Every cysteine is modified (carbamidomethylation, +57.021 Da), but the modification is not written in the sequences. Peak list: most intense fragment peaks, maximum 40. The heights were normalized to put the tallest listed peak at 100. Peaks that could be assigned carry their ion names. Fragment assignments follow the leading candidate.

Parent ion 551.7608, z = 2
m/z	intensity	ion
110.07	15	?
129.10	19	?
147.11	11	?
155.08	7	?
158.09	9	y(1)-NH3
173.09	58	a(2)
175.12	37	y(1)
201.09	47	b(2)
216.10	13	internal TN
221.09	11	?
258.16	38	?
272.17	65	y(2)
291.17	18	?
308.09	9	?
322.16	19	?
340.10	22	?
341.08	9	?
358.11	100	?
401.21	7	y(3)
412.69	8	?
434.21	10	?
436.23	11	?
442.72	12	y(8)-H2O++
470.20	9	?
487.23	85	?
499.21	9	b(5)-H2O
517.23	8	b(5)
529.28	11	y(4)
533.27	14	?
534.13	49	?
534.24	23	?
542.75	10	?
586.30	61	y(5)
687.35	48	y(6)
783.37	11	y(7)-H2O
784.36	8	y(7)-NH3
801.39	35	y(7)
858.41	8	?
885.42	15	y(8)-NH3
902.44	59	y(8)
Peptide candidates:
* AETNTGQEPR	99%
Mods: none
Chemical formula: C43H71N15O19
Matched intensity: 51%
Taxon: Homo sapiens
Order not fixed by the main ion series: A1-E2

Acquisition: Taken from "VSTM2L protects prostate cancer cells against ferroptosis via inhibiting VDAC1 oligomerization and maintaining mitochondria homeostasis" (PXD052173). The biological material was derived from Homo sapiens. Anti-Flag immunoprecipitation with protein A/G agarose from LNCaP lysates, SDS-PAGE, Coomassie staining, excision of differential bands, in-gel digestion; LC-MS/MS on Q Exactive HF. The peptides come from proteins digested with trypsin. Spectra from Q Exactive HF, fragmentation method HCD.